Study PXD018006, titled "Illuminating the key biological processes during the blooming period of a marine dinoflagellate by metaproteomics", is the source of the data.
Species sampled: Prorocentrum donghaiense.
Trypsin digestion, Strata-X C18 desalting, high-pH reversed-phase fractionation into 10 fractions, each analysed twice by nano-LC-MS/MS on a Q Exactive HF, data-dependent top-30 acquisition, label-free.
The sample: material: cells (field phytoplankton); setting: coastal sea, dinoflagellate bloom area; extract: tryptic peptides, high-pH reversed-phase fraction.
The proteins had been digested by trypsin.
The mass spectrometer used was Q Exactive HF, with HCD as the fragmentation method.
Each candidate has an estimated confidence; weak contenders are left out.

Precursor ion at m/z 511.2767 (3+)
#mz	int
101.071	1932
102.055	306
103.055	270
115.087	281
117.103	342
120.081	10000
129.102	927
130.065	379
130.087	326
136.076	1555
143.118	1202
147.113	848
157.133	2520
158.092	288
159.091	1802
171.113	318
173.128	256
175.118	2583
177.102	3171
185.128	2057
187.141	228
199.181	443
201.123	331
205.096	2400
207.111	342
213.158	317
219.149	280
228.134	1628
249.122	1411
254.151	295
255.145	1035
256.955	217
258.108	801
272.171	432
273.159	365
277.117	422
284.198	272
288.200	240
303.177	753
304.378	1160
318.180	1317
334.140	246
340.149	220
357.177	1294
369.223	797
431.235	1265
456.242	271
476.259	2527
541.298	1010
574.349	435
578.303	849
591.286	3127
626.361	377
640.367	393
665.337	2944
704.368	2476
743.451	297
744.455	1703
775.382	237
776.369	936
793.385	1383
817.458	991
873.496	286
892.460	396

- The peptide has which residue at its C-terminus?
  Arginine, R.

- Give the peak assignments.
  y1 +R 175.118, y2 +Q 303.177, y3 +Q 431.235, y4 +F 578.303, y5 +S 665.337, y7 +VQ 892.460, b2 +AL 185.128, b3 +V 284.198, b5 +QE 541.298, b6 +V 640.367, y1-NH3 158.092, y6-H2O 775.382, y6-NH3 776.369, a2 157.133, internal VQE 357.177, internal VQEV 456.242, imm. Q 101.071, imm. E 102.055, imm. F 120.081

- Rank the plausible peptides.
  ALVQEVVQSFQQR (0.99)

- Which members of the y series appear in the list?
  y1, y2, y3, y4, y5 and y7.

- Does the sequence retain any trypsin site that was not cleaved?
  Zero missed sites.

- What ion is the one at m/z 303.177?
  The signal at m/z 303.177 corresponds to y2, namely the last 2 residues (QR), charge 1+.

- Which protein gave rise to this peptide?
  Uncharacterized protein (PCOR1329_LOCUS83561, A0ABN9YCA1, Prorocentrum cordatum), residues 581 to 593.